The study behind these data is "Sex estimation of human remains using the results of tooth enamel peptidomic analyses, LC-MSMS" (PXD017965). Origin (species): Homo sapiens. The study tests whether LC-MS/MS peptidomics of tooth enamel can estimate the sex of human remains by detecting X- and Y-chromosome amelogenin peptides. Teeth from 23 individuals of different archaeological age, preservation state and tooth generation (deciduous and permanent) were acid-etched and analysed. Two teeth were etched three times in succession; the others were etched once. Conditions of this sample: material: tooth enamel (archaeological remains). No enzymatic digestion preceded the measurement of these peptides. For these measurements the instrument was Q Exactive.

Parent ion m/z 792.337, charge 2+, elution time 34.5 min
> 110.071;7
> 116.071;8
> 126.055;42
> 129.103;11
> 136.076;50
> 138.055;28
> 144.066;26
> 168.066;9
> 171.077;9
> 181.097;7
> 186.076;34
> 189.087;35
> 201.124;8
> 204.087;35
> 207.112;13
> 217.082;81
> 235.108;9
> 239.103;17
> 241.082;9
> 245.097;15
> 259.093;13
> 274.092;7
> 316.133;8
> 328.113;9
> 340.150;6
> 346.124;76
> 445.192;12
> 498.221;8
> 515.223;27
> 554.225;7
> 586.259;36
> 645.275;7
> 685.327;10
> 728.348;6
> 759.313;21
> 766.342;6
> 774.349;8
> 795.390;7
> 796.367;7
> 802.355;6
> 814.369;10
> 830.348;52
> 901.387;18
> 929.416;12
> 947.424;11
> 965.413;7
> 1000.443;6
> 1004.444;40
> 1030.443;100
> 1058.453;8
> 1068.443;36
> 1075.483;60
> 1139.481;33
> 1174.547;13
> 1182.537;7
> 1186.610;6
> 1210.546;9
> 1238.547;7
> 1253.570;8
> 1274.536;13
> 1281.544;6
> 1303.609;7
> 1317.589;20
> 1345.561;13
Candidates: {"SEEVAGGREDPM[+15.9949]AYG": "99%"}
Calculated monoisotopic mass: 1582.6570 Da
Cleavages seen: 7 of 14
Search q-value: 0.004
Neutral mass: 1582.659 Da
Assigned peaks: 136.076 immonium Y; 189.087 a(2)+; 207.112 internal AY-CO; 217.082 b(2)+; 235.108 internal AY; 239.103 y(2)+; 241.082 internal EE-H2O; 245.097 internal PM[+15.9949]; 259.093 internal EE; 316.133 internal PM[+15.9949]A; 328.113 b(3)-H2O+; 346.124 b(3)+; 445.192 b(4)+; 498.221 b(5)-H2O+; 554.225 y(5)+; 947.424 y(9)-CH4SO+; 1004.444 y(10)-CH4SO+; 1030.443 b(10)+; 1068.443 y(10)+; 1075.483 y(11)-CH4SO+; 1139.481 y(11)+; 1174.547 y(12)-CH4SO+; 1238.547 y(12)+; 1274.536 b(12)+; 1345.561 b(13)+